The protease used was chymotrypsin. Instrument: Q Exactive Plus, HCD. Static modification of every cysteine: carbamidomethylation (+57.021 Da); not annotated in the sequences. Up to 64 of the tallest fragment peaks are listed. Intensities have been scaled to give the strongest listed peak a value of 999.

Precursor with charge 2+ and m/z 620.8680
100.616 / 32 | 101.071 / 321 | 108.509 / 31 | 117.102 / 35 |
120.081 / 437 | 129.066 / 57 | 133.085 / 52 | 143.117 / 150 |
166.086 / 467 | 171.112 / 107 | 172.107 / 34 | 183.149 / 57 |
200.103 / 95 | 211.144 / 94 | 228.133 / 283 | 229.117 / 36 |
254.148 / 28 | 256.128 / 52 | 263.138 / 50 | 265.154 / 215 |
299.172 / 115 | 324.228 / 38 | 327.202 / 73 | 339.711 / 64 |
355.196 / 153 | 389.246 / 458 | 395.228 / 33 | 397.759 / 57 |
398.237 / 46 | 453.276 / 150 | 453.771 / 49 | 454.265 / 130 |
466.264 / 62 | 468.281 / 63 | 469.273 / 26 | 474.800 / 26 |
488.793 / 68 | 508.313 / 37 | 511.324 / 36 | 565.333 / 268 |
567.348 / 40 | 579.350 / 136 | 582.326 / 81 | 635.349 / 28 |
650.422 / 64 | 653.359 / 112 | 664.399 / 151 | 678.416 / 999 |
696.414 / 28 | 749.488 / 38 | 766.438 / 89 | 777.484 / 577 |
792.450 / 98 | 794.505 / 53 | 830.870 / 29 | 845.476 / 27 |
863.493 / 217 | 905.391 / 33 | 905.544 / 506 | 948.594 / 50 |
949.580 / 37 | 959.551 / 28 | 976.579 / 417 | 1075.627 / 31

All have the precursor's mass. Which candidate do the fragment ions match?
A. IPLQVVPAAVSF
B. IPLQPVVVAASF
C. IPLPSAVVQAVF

Choose C, IPLPSAVVQAVF. The b and y ion matches total 4 for A, 3 for B and 10 for C.

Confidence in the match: almost certain, 99%
Interpreted peaks:
678.416,b7
777.484,b8
905.544,b9
166.086,y1
120.081,imm F
976.579,b10
101.071,imm Q
228.133,int(VQ)
565.333,int(PLPSAV)
265.154,y2
355.196,int(PSAV)
143.117,int(AV-28)
579.350,b6
454.265,int(PSAVV)
299.172,int(VQA)
171.112,int(AV)
200.103,int(QA)
211.144,b2
582.326,int(PSAVVQ)
327.202,int(VVQ)
650.422,a7
466.264,int(PLPSA)
183.149,a2
256.128,int(PSA)
398.237,int(AVVQ)
324.228,b3
749.488,a8
508.313,b5
172.107,int(QA-28)
395.228,int(PLPS)
959.551,b10-17